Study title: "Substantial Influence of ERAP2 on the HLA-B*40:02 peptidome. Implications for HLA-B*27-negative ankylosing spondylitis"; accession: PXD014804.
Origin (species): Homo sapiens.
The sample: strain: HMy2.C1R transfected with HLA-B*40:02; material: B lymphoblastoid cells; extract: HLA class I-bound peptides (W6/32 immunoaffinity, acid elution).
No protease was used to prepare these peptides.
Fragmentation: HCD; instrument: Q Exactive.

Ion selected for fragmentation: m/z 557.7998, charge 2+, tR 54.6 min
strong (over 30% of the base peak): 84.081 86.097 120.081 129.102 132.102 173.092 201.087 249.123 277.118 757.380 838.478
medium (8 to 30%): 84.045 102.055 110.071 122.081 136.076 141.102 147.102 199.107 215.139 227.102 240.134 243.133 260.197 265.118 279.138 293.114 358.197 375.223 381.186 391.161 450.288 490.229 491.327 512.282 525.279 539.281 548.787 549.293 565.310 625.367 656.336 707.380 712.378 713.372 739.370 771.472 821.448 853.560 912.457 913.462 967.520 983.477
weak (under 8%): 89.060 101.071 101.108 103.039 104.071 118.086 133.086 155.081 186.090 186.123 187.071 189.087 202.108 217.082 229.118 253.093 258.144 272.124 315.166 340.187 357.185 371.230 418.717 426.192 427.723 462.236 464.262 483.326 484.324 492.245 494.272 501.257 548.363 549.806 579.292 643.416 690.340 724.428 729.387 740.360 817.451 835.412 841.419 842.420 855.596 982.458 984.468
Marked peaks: 132.102 y1, 260.197 y2, 375.223 y3, 512.282 y4, 625.367 y5, 724.428 y6, 838.478 y7, 967.520 y8, 277.118 b2, 391.161 b3, 490.229 b4, 358.197 y3-NH3, 494.272 y4-H2O, 821.448 y7-NH3, 249.123 a2, 462.236 a4, 548.787 precursor-H2O^2+, 381.186 internal HDK, 464.262 internal NVIH, 84.045 Imm-E-H2O, 84.081 Imm-K-NH3, 86.097 Imm-L/I, 101.108 Imm-K, 102.055 Imm-E, 110.071 Imm-H, 120.081 Imm-F, 549.293 precursor-H2O^2+ iso1
Peptide call: FENVIHDKL (almost certain)
Monoisotopic mass: 1113.5819 Da | Precursor mass error: +2.9 ppm | Bond coverage: 8 of 8 | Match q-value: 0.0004 | Protein: Nuclear autoantigen Sp-100 (SP100, P23497) | Protein positions: 144-152 | Residues the ladder does not order: none
Probable co-eluting peptide: AEAEFYRQV [z=2] - 118.086 y1, 201.087 b2, 272.124 b3, 565.310 y4, 712.378 y5, 841.419 y6, 912.457 y7